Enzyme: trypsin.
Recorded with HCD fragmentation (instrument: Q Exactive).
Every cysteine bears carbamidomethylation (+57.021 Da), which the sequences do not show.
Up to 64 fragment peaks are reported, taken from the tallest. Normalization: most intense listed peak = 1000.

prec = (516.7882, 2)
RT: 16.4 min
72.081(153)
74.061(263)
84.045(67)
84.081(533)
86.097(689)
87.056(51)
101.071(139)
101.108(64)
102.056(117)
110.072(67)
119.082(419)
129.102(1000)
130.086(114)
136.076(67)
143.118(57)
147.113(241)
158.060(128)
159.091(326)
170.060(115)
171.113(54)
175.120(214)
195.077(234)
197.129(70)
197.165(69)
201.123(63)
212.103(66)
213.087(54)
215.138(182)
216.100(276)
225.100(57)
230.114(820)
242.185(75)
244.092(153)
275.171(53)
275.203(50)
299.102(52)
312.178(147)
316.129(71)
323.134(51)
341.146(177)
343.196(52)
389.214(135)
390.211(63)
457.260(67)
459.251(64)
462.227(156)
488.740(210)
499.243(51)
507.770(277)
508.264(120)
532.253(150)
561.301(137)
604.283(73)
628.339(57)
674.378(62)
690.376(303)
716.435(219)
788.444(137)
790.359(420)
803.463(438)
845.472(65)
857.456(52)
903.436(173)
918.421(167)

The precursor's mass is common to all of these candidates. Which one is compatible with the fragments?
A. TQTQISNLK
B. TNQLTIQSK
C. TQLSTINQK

Answer: C

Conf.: confident, 99%
Identified fragments: 74.061 a1 | 84.045 imm Q-NH3 | 84.081 imm K-NH3 | 86.097 imm L/I | 87.056 imm N | 101.071 imm Q | 101.108 imm K | 129.102 y1-H2O | 130.086 y1-NH3 | 147.113 y1 | 212.103 b2-H2O | 213.087 b2-NH3 | 230.114 b2 | 275.171 y2 | 343.196 b3 | 389.214 y3 | 457.260 y8-H2O 2+ | 690.376 y6 | 803.463 y7